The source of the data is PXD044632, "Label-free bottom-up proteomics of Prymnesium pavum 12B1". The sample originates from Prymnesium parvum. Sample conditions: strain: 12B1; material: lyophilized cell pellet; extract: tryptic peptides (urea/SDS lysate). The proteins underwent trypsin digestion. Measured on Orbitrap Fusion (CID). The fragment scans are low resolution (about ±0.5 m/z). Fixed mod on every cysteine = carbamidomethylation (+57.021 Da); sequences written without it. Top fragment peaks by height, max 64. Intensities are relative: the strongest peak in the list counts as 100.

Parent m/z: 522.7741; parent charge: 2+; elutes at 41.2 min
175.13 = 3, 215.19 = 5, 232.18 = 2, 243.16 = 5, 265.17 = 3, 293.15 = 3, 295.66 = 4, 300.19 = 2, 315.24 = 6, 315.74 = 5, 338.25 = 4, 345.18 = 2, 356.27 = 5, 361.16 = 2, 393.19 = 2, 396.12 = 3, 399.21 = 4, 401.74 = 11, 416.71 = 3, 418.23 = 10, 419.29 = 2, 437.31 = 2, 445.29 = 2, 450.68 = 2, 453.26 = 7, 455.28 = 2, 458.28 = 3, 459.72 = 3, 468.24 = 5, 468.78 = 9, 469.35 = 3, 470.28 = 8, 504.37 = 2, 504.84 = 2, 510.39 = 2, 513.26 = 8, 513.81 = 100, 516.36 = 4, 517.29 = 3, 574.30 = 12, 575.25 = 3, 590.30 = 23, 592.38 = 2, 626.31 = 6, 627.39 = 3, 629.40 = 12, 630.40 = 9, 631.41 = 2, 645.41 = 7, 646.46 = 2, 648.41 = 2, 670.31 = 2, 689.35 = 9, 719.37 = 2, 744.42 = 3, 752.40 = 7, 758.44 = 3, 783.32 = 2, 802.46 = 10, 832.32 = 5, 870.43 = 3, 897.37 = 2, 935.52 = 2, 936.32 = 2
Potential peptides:
  EILVHYDR	0.99
Modified residues: none; Formula: C47H73N13O14; Calculated mass: 1043.5400 Da; Error: -6.1 ppm; Explained intensity: 56%; Cleavages seen: 6 of 7; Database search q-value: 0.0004; Protein: 40S ribosomal protein S16 (AB1Y20_002025, A0AB34J7Y0); Taxon: Prymnesium parvum; Observed mass: 1043.534 Da; Residues whose order the peaks leave open: Y6-D7
Fragment assignments:
- 175.13: y1
- 453.26: y3
- 590.30: y4
- 295.66: y4²⁺
- 689.35: y5
- 345.18: y5²⁺
- 802.46: y6
- 401.74: y6²⁺
- 458.28: y7²⁺
- 243.16: b2
- 356.27: b3
- 455.28: b4
- 592.38: b5
- 870.43: b7
- 338.25: b3-H2O
- 437.31: b4-H2O
- 574.30: b5-H2O
- 215.19: a2
- 513.81: precursor-H2O²⁺
- 575.25: b5-H2O+i